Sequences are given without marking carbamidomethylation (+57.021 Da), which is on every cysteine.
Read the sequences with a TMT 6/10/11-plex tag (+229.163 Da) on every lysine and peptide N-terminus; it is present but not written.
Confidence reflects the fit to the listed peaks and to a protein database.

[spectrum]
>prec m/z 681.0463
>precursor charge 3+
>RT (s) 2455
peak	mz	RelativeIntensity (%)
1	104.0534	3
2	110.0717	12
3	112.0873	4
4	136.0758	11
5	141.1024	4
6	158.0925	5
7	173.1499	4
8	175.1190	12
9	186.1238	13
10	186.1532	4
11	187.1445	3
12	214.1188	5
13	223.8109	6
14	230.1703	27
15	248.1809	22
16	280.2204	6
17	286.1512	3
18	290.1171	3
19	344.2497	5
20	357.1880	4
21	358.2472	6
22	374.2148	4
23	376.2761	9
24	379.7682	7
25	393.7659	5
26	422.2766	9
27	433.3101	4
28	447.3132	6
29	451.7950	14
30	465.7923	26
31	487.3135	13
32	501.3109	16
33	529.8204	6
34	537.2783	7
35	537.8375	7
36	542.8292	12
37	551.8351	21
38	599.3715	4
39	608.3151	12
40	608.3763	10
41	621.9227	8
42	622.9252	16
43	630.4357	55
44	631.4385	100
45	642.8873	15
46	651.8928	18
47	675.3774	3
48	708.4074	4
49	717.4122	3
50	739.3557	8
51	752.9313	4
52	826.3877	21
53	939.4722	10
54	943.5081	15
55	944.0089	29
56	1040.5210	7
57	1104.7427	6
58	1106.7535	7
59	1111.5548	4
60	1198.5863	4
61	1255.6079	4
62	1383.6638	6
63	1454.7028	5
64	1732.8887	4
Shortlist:
  KAGAGSATLSMAYAGAR: confident
Mods: only the fixed ones; Error: -1.0 ppm; From protein: Malate dehydrogenase, mitochondrial (Mdh2, P08249); Protein positions: 241-257; Organism: Mus musculus; Cleavage: one end was not made by the enzyme; Residues whose order the peaks leave open: A14-A16
Peak identities: 175.1190: y1, 374.2148: y4, 537.2783: y5, 608.3151: y6, 739.3557: y7, 826.3877: y8, 939.4722: y9, 1040.5210: y10, 1111.5548: y11, 1198.5863: y12, 1255.6079: y13, 1383.6638: y15, 1454.7028: y16, 358.2472: b3²⁺, 393.7659: b4²⁺, 422.2766: b5²⁺, 465.7923: b6²⁺, 501.3109: b7²⁺, 551.8351: b8²⁺, 608.3763: b9²⁺, 651.8928: b10²⁺, 717.4122: b11²⁺, 752.9313: b12²⁺, 158.0925: y1-NH3, 286.1512: y3-NH3, 357.1880: y4-NH3, 542.8292: b8-H2O²⁺, 599.3715: b9-H2O²⁺, 642.8873: b10-H2O²⁺, 708.4074: b11-H2O²⁺, 675.3774: precursor-NH3³⁺, 290.1171: internal SMA, 104.0534: imm. M, 112.0873: imm. R-NH3, 136.0758: imm. Y, 230.1703: cleaved tag

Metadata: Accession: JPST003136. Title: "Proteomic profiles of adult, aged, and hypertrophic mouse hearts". Species of origin: Mus musculus. Experimental condition: strain: C57BL/6J; material: heart left ventricle. Proteolysis: trypsin. Spectra were acquired by HCD fragmentation; the instrument was Q Exactive.